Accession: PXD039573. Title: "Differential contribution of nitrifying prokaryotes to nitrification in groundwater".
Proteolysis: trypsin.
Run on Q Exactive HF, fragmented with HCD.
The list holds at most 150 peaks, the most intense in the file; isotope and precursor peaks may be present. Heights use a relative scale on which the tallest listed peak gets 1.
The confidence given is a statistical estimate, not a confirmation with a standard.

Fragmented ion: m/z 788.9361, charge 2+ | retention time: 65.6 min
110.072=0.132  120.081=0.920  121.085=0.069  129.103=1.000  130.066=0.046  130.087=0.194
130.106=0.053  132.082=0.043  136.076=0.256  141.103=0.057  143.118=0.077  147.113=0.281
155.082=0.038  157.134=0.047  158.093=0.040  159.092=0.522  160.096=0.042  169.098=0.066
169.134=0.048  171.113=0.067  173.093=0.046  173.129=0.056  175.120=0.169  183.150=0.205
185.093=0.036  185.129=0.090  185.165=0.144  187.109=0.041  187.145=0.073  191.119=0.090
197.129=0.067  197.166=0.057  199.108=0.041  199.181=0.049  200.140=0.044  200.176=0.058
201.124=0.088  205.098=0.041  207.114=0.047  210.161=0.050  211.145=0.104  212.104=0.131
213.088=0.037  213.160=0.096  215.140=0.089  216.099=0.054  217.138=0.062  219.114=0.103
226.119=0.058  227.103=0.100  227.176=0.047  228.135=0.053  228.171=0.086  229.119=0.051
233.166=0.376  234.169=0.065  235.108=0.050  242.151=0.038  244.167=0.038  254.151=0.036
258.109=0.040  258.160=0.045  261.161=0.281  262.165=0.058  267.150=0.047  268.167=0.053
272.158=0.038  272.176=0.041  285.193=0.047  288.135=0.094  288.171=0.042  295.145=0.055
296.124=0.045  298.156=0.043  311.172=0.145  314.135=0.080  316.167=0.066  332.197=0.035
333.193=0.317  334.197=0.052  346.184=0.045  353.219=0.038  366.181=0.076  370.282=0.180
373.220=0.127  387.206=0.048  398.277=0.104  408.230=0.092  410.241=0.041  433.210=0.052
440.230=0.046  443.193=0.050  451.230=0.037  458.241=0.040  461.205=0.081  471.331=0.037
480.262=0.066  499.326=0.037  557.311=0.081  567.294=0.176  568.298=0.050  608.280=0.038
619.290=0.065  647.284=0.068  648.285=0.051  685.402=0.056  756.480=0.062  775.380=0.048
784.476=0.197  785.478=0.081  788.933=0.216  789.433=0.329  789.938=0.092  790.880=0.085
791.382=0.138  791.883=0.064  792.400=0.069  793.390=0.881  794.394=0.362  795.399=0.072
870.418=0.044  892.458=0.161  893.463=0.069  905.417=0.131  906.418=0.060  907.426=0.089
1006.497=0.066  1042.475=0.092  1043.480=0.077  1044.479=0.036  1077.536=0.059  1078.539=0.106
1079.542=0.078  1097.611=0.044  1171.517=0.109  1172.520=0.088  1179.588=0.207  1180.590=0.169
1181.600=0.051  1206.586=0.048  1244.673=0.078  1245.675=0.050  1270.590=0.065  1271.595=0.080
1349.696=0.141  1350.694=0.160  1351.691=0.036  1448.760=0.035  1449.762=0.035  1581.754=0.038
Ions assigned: -
Sequences that fit: unidentified